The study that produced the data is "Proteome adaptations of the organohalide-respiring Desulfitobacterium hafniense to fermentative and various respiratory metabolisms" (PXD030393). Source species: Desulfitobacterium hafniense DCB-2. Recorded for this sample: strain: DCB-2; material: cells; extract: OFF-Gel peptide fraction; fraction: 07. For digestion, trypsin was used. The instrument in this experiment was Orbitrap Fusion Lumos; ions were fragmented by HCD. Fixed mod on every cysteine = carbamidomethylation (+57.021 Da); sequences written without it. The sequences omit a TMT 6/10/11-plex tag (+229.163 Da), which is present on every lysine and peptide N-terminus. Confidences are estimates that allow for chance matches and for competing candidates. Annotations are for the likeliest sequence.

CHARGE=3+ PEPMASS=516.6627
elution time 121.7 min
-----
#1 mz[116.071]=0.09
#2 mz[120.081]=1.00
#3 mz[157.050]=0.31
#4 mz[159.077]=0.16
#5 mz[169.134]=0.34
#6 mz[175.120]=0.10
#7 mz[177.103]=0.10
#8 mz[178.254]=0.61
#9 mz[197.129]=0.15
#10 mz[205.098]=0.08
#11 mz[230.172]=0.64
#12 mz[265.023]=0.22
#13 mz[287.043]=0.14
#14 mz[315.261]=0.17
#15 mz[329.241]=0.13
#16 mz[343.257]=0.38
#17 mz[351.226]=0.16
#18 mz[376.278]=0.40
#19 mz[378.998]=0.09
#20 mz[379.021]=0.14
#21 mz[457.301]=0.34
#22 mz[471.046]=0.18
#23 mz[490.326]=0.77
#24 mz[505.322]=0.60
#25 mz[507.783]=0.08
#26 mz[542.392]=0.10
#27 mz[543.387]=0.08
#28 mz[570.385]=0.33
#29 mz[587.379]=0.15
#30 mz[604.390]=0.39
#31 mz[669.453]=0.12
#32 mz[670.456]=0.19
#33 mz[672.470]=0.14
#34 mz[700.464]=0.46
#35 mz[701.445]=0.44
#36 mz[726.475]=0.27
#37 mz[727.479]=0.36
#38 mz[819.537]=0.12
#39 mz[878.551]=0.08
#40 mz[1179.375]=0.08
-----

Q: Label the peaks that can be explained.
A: 376.278 -> y1 +K, 505.322 -> y2 +E, 604.390 -> y3 +V, 701.445 -> y4 +P, 351.226 -> y4++, 343.257 -> b1 +L, 490.326 -> b2 +F, 587.379 -> b3 +P, 700.464 -> b4 +L, 315.261 -> a1, 672.470 -> a4, 169.134 -> internal PV-CO, 197.129 -> internal PV, 120.081 -> Imm-F, 230.172 -> cleaved tag

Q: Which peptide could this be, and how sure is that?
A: LFPLFPVEK
Chance of being right: 0.99

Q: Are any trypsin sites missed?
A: No.

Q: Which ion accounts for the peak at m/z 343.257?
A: mz=343.257; ion=b1; description=the first residue (L), charge 1+

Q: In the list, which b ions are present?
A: b1, b2, b3 and b4.